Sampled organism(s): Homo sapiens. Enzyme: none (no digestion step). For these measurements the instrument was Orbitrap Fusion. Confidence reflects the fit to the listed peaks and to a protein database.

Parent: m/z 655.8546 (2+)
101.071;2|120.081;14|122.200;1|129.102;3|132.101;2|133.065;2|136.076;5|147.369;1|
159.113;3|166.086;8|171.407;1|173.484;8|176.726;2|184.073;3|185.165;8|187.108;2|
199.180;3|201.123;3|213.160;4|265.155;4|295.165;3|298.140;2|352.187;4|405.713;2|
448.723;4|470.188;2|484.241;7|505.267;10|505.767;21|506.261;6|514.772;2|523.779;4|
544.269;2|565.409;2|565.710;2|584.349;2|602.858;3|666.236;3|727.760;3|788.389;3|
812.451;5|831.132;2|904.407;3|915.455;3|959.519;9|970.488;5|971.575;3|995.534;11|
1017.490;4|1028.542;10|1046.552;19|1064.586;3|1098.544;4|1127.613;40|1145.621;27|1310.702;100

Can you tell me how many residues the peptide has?
It contains 11 residues.

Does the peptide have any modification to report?
No, none to report.

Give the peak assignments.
[(166.09, "y1"), (265.16, "y2"), (352.19, "y3"), (970.49, "y8"), (1098.54, "y9"), (213.16, "b2"), (812.45, "b7"), (959.52, "b8"), (1046.55, "b9"), (523.78, "b9(2+)"), (1145.62, "b10"), (1028.54, "b9-18"), (514.77, "b9-18(2+)"), (1127.61, "b10-18"), (185.17, "a2"), (1310.70, "precursor"), (159.11, "int. SV-28"), (187.11, "int. SV"), (101.07, "imm Q"), (120.08, "imm F")]

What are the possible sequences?
#1 VLQDKDLFSVF	0.99

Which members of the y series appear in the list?
y1, y2, y3, y8 and y9.

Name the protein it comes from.
Ubiquitin-like protein 7 (UBL7, Q96S82), residues 159 to 169.

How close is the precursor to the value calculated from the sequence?
Error +2.2 ppm vs. calculated m/z 655.8532.